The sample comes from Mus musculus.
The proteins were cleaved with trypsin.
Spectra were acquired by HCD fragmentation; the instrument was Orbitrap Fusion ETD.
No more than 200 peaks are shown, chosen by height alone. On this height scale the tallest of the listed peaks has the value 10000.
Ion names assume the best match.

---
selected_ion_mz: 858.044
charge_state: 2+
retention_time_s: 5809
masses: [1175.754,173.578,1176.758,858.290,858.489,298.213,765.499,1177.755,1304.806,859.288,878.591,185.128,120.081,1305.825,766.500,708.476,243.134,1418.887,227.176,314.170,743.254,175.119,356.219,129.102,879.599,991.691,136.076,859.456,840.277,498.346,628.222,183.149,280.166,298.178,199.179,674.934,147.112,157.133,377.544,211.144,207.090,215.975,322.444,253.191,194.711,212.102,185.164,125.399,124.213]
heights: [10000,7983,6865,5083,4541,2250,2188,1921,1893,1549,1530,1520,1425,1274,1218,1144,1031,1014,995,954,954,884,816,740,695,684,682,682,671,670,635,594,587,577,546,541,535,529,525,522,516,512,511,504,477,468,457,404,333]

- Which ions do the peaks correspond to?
  y1 175.12, y4 498.35, y6 708.48, y7 765.50, y8 878.59, y11 1175.75, y12 1304.81, b2 185.13, b3 298.21, a2 157.13, int PL-CO 183.15, int LL-CO 199.18, int PL 211.14, int LL 227.18, int LE 243.13, int PSI-H2O 280.17, int PSI 298.18, int LLE 356.22, y7 isotope 766.50, y8 isotope 879.60, y11 isotope 1176.76, y11 2nd isotope 1177.76

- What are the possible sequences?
  LALLEPSILGPLPLLR - very high, 99%

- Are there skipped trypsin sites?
  No.